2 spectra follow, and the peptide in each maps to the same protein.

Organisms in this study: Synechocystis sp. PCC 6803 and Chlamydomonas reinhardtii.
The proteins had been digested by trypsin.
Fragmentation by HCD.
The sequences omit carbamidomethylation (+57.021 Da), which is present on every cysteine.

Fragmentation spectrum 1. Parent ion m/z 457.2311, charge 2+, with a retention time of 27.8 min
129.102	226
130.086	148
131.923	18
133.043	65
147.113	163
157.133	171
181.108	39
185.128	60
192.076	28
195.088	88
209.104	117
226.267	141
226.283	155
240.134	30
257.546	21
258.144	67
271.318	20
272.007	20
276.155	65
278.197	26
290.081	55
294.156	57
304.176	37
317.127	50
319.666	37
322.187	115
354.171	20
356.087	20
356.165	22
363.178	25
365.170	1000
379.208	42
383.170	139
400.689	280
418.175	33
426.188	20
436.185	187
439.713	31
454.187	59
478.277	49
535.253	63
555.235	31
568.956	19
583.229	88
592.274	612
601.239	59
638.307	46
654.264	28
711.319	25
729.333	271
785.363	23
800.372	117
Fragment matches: 147.113 [y1], 276.155 [y2], 436.185 [y3], 535.253 [y4], 592.274 [y5], 729.333 [y6], 365.170 [y6^2], 800.372 [y7], 400.689 [y7^2], 185.128 [b2], 322.187 [b3], 379.208 [b4], 478.277 [b5], 638.307 [b6], 129.102 [y1-18], 130.086 [y1-17], 258.144 [y2-18], 418.175 [y3-18], 711.319 [y6-18], 356.165 [y6-18^2], 304.176 [b3-18], 157.133 [a2], 181.108 [internal-AH-28], 195.088 [internal-HG], 209.104 [internal-AH], 290.081 [internal-CE], 294.156 [internal-HGV], 317.127 [internal-GVC], 454.187 [internal-HGVC], 133.043 [C(cam) immonium]
Sequence: LAHGVCEK
Match probability: 0.99

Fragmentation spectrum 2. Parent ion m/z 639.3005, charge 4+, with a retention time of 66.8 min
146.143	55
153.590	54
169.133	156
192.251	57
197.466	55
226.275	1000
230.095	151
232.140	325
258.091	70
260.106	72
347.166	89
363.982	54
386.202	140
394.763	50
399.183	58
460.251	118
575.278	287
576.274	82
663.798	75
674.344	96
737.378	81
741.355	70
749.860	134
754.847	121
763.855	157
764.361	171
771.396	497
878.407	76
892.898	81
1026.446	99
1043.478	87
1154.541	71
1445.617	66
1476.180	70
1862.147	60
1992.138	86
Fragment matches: 232.140 [y2], 347.166 [y3], 460.251 [y4], 575.278 [y5], 674.344 [y6], 771.396 [y7], 386.202 [y7^2], 260.106 [b2], 737.378 [b7], 1026.446 [b9], 1154.541 [b10], 663.798 [b12^2], 763.855 [b14^2], 754.847 [b14-18^2], 230.095 [internal-PC-28], 258.091 [internal-PC], 764.361 [b14^2+i]
Sequence: VCLAHGVCEKGDSLPCPVDLN[+0.9840]GR
Match probability: 0.99

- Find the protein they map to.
  isoleucine--tRNA ligase (CHLRE_16g651750v5, A8J9F3, Chlamydomonas reinhardtii).

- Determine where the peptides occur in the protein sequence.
  VCLAHGVCEKGDSLPCPVDLNGR (358-380), LAHGVCEK (360-367).

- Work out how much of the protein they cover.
  23 of the 1177 residues, or 2%.